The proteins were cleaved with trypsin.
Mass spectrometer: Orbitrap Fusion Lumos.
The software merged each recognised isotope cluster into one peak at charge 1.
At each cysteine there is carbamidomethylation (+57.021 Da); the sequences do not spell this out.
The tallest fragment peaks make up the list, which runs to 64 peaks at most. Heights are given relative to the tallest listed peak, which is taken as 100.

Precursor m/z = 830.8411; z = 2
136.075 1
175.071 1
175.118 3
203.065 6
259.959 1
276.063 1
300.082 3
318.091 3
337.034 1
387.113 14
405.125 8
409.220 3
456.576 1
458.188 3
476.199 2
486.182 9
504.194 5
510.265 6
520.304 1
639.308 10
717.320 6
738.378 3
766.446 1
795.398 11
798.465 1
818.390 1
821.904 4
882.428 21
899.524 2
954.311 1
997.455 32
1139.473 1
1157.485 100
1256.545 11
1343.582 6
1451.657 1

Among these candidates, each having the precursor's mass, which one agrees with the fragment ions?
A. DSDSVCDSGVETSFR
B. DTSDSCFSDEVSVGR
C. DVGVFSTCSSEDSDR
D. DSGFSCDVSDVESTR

A.

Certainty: 99%
Fragment annotation: [(1157.485, "y(10)"), (997.455, "y(9)"), (882.428, "y(8)"), (387.113, "b(4)-18"), (795.398, "y(7)"), (1256.545, "y(11)"), (639.308, "y(5)"), (486.182, "b(5)-18"), (405.125, "b(4)"), (510.265, "y(4)"), (203.065, "b(2)"), (1343.582, "y(12)"), (504.194, "b(5)"), (300.082, "b(3)-18"), (318.091, "b(3)"), (409.220, "y(3)"), (175.118, "y(1)"), (738.378, "y(6)"), (476.199, "a(5)"), (276.063, "CD internal"), (1139.473, "y(10)-18"), (175.071, "a(2)")]